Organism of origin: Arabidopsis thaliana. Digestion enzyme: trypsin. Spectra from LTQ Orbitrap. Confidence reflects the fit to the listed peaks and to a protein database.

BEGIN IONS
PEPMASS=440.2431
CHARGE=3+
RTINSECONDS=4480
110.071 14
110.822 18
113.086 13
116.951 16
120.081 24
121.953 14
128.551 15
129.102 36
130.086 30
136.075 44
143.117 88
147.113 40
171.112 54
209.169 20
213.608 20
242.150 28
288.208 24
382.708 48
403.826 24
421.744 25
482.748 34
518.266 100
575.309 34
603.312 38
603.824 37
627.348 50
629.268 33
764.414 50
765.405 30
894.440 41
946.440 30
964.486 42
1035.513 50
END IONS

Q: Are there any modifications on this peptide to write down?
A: None to report.

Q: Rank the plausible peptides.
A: {"IGIAAEHGYFLK": "confident"}

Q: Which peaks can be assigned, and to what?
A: 147.11 [y1] | 627.35 [y5] | 764.41 [y6] | 382.71 [y6^2] | 964.49 [y8] | 482.75 [y8^2] | 1035.51 [y9] | 518.27 [y9^2] | 603.31 [y11^2] | 171.11 [b2] | 129.10 [y1-H2O] | 130.09 [y1-NH3] | 894.44 [b9-H2O] | 143.12 [a2] | 242.15 [int GIA] | 110.07 [immonium H] | 120.08 [immonium F] | 136.08 [immonium Y]

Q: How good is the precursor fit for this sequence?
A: Theory gives m/z 440.2433; the error is then -0.5 ppm.

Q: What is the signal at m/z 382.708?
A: m/z 382.708 is assigned as y6^2, that is, the last 6 residues (HGYFLK), charge 2+.

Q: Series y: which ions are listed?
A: y1, y5, y6, y8, y9 and y11.